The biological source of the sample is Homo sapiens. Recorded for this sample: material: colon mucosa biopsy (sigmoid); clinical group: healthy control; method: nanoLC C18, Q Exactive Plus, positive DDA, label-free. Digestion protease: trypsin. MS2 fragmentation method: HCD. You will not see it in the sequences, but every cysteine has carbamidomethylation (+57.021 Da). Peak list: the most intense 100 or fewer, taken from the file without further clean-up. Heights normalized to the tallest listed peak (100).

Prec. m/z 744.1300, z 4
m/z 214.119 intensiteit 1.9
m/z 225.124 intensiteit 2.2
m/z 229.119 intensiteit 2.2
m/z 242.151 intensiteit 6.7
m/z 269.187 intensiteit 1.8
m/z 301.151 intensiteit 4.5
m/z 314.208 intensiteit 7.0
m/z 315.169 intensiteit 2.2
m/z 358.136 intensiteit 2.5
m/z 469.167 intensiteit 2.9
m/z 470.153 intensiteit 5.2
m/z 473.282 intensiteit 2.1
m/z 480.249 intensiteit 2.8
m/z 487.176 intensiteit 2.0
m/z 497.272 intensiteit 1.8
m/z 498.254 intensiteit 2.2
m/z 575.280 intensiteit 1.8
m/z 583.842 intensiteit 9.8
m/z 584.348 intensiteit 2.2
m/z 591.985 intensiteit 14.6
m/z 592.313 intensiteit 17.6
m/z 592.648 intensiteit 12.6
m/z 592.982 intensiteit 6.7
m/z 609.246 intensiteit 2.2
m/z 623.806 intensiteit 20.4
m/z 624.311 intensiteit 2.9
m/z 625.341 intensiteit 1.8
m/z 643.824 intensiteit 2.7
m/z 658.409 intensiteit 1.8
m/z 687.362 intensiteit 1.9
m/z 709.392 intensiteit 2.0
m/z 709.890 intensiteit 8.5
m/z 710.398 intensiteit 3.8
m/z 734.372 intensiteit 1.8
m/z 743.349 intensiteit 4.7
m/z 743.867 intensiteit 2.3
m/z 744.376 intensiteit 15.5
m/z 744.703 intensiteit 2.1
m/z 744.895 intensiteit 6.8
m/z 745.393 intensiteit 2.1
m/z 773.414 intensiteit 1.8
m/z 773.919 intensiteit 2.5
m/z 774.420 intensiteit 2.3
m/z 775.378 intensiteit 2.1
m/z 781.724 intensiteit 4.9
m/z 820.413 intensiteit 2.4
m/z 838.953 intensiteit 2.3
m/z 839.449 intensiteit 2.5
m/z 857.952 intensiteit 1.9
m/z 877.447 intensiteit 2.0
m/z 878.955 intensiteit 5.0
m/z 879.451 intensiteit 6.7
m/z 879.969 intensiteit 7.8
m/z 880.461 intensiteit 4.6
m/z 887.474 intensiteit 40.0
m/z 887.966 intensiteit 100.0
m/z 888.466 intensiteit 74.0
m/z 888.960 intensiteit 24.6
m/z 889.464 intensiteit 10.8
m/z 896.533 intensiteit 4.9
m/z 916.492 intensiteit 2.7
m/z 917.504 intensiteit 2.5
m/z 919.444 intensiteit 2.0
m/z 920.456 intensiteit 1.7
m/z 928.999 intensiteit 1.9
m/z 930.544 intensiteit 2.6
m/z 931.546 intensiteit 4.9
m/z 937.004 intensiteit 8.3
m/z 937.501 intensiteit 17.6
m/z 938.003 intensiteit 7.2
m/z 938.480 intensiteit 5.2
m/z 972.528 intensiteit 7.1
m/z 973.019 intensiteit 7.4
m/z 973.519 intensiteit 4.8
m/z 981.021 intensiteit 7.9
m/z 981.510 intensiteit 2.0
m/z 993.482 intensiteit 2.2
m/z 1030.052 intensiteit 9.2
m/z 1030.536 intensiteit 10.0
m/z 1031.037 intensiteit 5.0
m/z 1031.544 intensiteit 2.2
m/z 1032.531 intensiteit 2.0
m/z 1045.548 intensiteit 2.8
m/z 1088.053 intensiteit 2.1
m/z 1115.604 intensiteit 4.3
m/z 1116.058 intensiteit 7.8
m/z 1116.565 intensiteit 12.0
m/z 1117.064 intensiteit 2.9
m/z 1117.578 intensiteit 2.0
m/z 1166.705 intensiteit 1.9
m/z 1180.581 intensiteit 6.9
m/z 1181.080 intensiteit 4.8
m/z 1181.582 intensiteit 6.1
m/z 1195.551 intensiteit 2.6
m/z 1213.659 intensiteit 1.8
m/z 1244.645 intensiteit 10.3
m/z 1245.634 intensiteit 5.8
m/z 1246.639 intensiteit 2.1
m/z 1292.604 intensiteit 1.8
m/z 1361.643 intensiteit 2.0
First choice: SLLSNVEGDN(+0.98)AVPMQHNNRPTQPLKGR
Confidence in the match: likely, 70%
Runners-up: SLLSNVEGDNAVPMQHN(+0.98)NRPTQPLKGR [unlikely, 20%]
These differ only in where the modification sits.
From protein: Carbonic anhydrase 1 (CA1, P00915)
Protein's organism: Homo sapiens
Neutral mass: 2972.491 Da
Annotated peaks, assuming the first:
301.151 → int. SNV
314.208 → b(3)
315.169 → int. LSN
497.272 → b(5)-H2O
498.254 → b(5)-NH3
583.842 → y(10)++
584.348 → y(10)++ M+1
591.985 → y(15)+++
709.392 → y(12)++
773.414 → y(13)++
773.919 → y(13)++ M+1
774.420 → y(13)++ M+2
820.413 → y(22)+++
838.953 → y(14)++
839.449 → y(14)++ M+1
878.955 → y(15)-NH3++
879.451 → y(15)-NH3++ M+1
887.474 → y(15)++
896.533 → y(8)
937.004 → y(16)++
937.501 → y(16)++ M+1
938.003 → y(16)++ M+2
972.528 → y(17)++
1116.058 → y(20)++
1116.565 → y(20)++ M+1
1117.064 → y(20)++ M+2
1180.581 → y(21)++
1181.080 → y(21)++ M+1
1181.582 → y(21)++ M+2